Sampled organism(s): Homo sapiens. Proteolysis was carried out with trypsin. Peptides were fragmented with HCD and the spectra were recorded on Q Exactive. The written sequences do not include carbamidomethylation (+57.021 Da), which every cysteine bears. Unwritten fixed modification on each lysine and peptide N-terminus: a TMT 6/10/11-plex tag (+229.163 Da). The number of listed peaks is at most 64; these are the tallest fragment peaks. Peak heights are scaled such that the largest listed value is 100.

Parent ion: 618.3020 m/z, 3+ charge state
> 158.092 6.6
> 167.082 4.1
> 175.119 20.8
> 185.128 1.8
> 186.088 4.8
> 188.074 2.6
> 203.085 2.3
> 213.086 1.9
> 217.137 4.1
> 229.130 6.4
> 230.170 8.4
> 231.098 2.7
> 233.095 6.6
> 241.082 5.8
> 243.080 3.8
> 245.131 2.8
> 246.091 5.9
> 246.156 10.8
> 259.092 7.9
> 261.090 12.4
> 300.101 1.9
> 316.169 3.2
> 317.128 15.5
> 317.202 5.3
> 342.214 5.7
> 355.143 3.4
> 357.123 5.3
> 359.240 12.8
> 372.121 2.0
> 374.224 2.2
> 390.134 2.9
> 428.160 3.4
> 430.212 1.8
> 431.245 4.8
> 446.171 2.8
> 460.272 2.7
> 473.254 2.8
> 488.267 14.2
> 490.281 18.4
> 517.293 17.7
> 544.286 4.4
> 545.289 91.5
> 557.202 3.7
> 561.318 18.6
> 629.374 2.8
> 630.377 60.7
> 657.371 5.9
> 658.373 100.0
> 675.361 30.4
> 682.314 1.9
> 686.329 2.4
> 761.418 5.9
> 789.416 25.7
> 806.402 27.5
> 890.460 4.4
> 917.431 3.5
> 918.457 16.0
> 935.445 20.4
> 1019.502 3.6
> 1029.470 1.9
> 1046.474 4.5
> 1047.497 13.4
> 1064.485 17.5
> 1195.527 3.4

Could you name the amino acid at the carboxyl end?
Arginine (R).

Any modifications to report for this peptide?
No, none to report.

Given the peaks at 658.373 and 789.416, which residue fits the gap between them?
The difference is 131.043, which corresponds to methionine (M), residue mass 131.040.

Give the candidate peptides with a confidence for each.
1. SGGGGLMEEMNAMLAR [very high, 99%]

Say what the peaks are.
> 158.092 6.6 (y1-NH3)
> 167.082 4.1 (unassigned)
> 175.119 20.8 (y1)
> 185.128 1.8 (LA internal)
> 186.088 4.8 (NA internal)
> 188.074 2.6 (unassigned)
> 203.085 2.3 (AM internal)
> 213.086 1.9 (unassigned)
> 217.137 4.1 (LM-CO internal)
> 229.130 6.4 (y2-NH3)
> 230.170 8.4 (whole tag)
> 231.098 2.7 (EE-CO internal)
> 233.095 6.6 (ME-CO internal)
> 241.082 5.8 (EE-H2O internal)
> 243.080 3.8 (ME-H2O internal)
> 245.131 2.8 (LM internal)
> 246.091 5.9 (MN internal)
> 246.156 10.8 (y2)
> 259.092 7.9 (EE internal)
> 261.090 12.4 (ME internal)
> 300.101 1.9 (unassigned)
> 316.169 3.2 (AML internal)
> 317.128 15.5 (MNA internal)
> 317.202 5.3 (b1)
> 342.214 5.7 (y3-NH3)
> 355.143 3.4 (unassigned)
> 357.123 5.3 (unassigned)
> 359.240 12.8 (y3)
> 372.121 2.0 (MEE-H2O internal)
> 374.224 2.2 (b2)
> 390.134 2.9 (MEE internal)
> 428.160 3.4 (unassigned)
> 430.212 1.8 (NAML internal)
> 431.245 4.8 (b3)
> 446.171 2.8 (EMNA internal)
> 460.272 2.7 (a4)
> 473.254 2.8 (y4-NH3)
> 488.267 14.2 (b4)
> 490.281 18.4 (y4)
> 517.293 17.7 (a5)
> 544.286 4.4 (y5-NH3)
> 545.289 91.5 (b5)
> 557.202 3.7 (unassigned)
> 561.318 18.6 (y5)
> 629.374 2.8 (unassigned)
> 630.377 60.7 (a6)
> 657.371 5.9 (unassigned)
> 658.373 100.0 (b6)
> 675.361 30.4 (y6)
> 682.314 1.9 (unassigned)
> 686.329 2.4 (unassigned)
> 761.418 5.9 (a7)
> 789.416 25.7 (b7)
> 806.402 27.5 (y7)
> 890.460 4.4 (a8)
> 917.431 3.5 (y8-H2O)
> 918.457 16.0 (b8)
> 935.445 20.4 (y8)
> 1019.502 3.6 (a9)
> 1029.470 1.9 (unassigned)
> 1046.474 4.5 (y9-H2O)
> 1047.497 13.4 (b9)
> 1064.485 17.5 (y9)
> 1195.527 3.4 (y10)

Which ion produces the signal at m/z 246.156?
The ion observed at m/z 246.156 is y2. It represents the last 2 residues (AR), charge 1+.